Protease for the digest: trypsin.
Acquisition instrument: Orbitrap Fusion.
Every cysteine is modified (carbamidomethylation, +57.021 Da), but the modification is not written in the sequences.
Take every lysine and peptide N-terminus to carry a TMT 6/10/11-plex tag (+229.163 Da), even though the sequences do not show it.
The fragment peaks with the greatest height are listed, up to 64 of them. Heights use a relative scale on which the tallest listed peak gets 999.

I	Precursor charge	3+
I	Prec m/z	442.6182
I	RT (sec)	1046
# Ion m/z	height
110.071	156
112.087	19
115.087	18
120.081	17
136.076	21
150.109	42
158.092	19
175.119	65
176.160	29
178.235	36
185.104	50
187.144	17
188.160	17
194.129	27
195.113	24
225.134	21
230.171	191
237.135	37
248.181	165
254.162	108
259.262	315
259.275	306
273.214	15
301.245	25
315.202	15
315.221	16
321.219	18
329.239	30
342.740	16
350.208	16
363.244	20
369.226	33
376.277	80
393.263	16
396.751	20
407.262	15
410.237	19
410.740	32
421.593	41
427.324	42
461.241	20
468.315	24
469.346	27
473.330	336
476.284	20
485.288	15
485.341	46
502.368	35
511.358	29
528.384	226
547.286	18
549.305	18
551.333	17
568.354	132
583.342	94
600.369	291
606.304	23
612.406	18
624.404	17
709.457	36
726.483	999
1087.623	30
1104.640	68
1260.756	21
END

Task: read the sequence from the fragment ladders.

For the precursor at m/z 442.6182 in charge state 3+, the neutral mass is 1324.833 Da.

With water plus a proton (19.018) as the starting point, the y ladder from the C-terminus reads:
y1 376.277: +357.259 = K(+229.16)
y2 473.330: +97.053 = P
y4 726.483: +253.153 = a gap, perhaps P + R
From the final y ion to the whole peptide (MH+): 599.36 = residues not identified by this step

Here is the b series, read from the N-terminus and starting from a proton (1.007):
b1 329.239: +328.232 = V with the terminal +229.16
b2 485.341: +156.102 = R
b3 600.369: +115.028 = D

Combined: VRD<gap 253.153>PK. These steps give only the mass of each gap.

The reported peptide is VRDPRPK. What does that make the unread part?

PR weighs 253.154, for the gap of 253.153.
Its calculated mass is 1324.834 Da, and the precursor gives 1324.833.

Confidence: very strong
Annotation: 376.277 [y1], 473.330 [y2], 315.221 [y3++], 726.483 [y4], 329.239 [b1], 485.341 [b2], 600.369 [b3], 612.406 [y3-NH3], 709.457 [y4-NH3], 468.315 [b2-NH3], 583.342 [b3-NH3], 301.245 [a1], 254.162 [int. PR], 112.087 [immonium R-NH3], 230.171 [intact tag]